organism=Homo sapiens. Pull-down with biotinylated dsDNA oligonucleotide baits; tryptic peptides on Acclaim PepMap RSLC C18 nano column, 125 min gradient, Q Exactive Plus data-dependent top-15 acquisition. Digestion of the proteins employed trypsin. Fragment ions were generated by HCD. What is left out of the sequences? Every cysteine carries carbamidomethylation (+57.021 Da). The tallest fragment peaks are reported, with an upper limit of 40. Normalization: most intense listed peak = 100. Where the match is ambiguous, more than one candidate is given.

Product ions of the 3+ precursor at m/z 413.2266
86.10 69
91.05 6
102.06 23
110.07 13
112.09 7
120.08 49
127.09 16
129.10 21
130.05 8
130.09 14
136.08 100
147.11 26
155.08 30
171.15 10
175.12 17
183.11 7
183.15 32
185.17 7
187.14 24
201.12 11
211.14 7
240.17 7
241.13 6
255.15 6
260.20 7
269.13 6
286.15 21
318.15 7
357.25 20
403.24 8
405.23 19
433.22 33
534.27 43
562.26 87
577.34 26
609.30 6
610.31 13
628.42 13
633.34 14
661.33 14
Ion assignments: 147.11 y1, 260.20 y2, 357.25 y3, 577.34 y5, 286.15 b2, 433.22 b3, 562.26 b4, 661.33 b5, 129.10 y1-H2O, 130.09 y1-NH3, 269.13 b2-NH3, 405.23 a3, 534.27 a4, 633.34 a5, 127.09 GP-CO internal, 155.08 GP internal, 183.15 PI-CO internal, 211.14 PI internal, 318.15 YGP internal, 86.10 imm. L/I, 102.06 imm. E, 112.09 imm. R-NH3, 120.08 imm. F, 136.08 imm. Y
Suggested sequence: REFEVYGPIK
How sure: confident, 99%
Calculated mass: 1236.6503 Da
Precursor error: +6.2 ppm
Bonds covered: 7 of 9
Source protein: U1 small nuclear ribonucleoprotein 70 kDa (SNRNP70, P08621)
Protein's organism: Homo sapiens
Residues the ladder does not order: R1-E2, Y6-G7